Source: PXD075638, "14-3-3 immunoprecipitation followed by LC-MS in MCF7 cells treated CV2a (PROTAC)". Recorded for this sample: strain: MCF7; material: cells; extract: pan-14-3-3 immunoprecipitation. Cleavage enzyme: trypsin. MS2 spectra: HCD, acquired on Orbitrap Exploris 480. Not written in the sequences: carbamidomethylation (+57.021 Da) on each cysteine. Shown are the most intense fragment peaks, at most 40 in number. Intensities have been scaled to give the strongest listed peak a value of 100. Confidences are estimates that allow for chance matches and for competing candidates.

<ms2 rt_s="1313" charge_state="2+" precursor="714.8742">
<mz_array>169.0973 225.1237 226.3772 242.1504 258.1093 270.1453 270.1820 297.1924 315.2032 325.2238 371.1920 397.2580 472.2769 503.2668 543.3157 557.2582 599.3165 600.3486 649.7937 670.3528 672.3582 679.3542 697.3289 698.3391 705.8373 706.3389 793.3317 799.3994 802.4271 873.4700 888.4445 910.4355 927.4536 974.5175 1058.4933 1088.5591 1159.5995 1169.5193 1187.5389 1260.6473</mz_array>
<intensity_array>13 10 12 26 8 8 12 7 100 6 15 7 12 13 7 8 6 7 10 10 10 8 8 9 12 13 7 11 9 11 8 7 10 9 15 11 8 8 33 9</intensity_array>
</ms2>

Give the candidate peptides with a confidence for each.
1. APTANTASTEGLPAK (secure, 99%)

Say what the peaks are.
169.0973 = b2 | 242.1504 = a3 | 270.1453 = b3 | 297.1924 = y3-H2O | 315.2032 = y3 | 670.3528 = y14-H2O(2+) | 679.3542 = y14(2+) | 802.4271 = y8 | 873.4700 = y9 | 974.5175 = y10 | 1088.5591 = y11 | 1159.5995 = y12 | 1260.6473 = y13

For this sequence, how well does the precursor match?
Error in ppm: +5.8 (calculated m/z 714.8701).

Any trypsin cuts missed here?
No, none.

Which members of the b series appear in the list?
b2 and b3.